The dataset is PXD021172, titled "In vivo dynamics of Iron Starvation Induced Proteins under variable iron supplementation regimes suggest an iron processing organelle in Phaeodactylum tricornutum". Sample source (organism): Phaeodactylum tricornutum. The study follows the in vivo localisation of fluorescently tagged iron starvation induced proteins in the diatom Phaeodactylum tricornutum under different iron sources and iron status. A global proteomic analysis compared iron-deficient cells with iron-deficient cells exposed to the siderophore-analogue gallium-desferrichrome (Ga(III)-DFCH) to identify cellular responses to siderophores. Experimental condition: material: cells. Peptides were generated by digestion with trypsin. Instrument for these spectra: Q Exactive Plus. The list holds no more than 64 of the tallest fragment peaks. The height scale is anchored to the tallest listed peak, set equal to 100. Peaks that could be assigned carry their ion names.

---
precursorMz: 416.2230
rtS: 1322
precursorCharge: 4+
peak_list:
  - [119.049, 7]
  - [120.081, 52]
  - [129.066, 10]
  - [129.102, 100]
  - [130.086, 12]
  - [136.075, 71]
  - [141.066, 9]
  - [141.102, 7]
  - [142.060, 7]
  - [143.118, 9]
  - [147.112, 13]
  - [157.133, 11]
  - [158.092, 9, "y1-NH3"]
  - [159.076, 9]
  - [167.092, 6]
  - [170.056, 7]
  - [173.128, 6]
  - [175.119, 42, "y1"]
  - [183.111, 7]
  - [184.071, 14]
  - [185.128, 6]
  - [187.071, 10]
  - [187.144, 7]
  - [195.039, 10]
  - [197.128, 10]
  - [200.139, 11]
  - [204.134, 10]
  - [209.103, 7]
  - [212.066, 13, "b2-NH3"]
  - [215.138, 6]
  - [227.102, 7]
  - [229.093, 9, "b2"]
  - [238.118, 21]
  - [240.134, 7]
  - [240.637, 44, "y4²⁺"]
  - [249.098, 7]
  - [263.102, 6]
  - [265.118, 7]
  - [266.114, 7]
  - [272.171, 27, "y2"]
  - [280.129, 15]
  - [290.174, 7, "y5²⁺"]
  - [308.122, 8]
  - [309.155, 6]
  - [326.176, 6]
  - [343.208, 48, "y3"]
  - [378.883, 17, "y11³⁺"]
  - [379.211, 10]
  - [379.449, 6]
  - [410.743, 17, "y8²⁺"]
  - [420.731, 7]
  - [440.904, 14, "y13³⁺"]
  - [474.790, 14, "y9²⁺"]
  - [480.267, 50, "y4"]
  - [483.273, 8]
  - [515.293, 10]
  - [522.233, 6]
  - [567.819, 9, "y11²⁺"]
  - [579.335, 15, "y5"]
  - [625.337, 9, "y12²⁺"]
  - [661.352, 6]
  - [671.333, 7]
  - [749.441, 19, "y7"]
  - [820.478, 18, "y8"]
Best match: NNLADGEKAGLVHAPR 0.99
Modified residues: none | Formula: C70H116N24O23 | Theoretical neutral mass: 1660.8645 Da | Precursor mass error: -1.0 ppm | Matched intensity: 39% | Cleavages seen: 12 of 15 | Protein: J domain-containing protein (PHATRDRAFT_27039, B7FXR6) | Observed mass: 1660.863 Da | Stretches of unproven order: G6-E7, G10-L11